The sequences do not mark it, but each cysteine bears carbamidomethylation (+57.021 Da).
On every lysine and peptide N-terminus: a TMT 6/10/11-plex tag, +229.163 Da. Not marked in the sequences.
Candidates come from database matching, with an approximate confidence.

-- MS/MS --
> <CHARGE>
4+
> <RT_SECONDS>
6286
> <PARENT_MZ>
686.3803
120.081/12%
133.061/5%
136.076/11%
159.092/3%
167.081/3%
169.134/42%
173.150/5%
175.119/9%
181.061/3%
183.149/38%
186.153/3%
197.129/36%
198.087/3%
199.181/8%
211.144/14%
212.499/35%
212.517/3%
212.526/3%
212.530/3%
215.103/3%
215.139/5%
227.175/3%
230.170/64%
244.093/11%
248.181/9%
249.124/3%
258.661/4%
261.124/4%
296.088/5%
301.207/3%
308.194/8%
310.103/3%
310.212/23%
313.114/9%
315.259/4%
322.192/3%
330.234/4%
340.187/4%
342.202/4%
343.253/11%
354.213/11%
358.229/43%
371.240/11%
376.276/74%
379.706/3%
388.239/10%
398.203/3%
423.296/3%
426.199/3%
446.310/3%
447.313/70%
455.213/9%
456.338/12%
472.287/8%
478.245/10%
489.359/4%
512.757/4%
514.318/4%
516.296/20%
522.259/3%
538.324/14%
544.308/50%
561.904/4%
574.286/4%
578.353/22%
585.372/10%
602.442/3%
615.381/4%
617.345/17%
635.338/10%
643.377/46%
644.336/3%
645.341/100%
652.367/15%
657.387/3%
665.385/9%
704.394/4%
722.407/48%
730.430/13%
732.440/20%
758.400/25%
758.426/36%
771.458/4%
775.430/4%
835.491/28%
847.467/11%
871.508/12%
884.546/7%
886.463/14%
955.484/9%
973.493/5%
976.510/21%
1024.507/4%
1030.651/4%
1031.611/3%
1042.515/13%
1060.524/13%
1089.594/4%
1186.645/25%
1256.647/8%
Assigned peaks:
- 376.276: y1
- 447.313: y2
- 578.353: y3
- 665.385: y4
- 722.407: y5
- 835.491: y6
- 1031.611: y8
- 358.229: b1
- 544.308: b2
- 643.377: b3
- 758.400: b4
- 886.463: b5
- 973.493: b6
- 1060.524: b7
- 1256.647: b9
- 704.394: y5-H2O
- 955.484: b6-H2O
- 1042.515: b7-H2O
- 330.234: a1
- 615.381: a3
- 310.212: internal PVL
- 342.202: internal LLD
- 423.296: internal PVLL
- 426.199: internal DNPV
- 538.324: internal PVLLD
- 652.367: internal PVLLDN
- 159.092: immonium W
- 230.170: whole tag
Putative IDs:
#1 QWVDQSSPVLLDNPVLGSMAK 0.99
Mods: only the fixed ones
Molecular formula: C117[13C]8H202N28[15N]2O36S
Intensity explained: 45%
Backbone bonds with an ion: 15 of 20
Precursor neutral mass: 2741.492 Da
Stretches of unproven order: P8-V9, L10-N13, P14-V15
Probably mixed in: ASQELIPIEDFITPVR [z=3] - y1 175.119, y3 371.240, b2 388.239, y4 472.287, b3 516.296, y5 585.372, b4 645.341, y6 732.440, b5 758.426, y7 847.467, b6 871.508, y8 976.510, y9 1089.594, y10 1186.645

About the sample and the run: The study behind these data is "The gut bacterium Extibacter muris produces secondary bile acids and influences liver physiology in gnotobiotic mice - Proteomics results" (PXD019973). Source species: Mus musculus. Conditions of this sample: material: liver. The digest was prepared with trypsin. Note that the instrument was Q Exactive HF.